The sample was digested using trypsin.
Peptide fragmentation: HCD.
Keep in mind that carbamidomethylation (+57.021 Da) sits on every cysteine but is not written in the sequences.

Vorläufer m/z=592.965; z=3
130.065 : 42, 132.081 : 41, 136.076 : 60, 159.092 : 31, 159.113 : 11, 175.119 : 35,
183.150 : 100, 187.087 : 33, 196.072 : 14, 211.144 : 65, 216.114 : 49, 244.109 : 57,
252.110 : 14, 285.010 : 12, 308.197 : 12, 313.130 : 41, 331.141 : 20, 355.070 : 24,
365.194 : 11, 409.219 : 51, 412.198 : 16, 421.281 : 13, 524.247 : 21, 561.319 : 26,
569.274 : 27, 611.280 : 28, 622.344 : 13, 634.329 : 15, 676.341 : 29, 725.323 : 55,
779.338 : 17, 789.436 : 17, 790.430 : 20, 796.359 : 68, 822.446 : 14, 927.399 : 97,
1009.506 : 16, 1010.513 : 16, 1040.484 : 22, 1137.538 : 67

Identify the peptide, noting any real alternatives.
- GWSVPLPIMANSDFSR [confident]

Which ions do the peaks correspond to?
internal PL-CO: 183.150
y8: 927.399
y7: 796.359
y10: 1137.538
internal PL: 211.144
b2: 244.109
y6: 725.323
y3: 409.219
a2: 216.114
b3-H2O: 313.130
y1: 175.119
imm(W): 159.092
y5: 611.280
y10²⁺: 569.274
y9: 1040.484
y4: 524.247
b3: 331.141
y7-NH3: 779.338
b4-H2O: 412.198
internal PLPI: 421.281
internal PLP: 308.197
Probably mixed in: HNISVTLGYLDSWLR, charge 3, m/z 591.98; its peaks: b2 252.110, b3 365.194, y4 561.319, y5 676.341, b8 822.446, y8 1009.506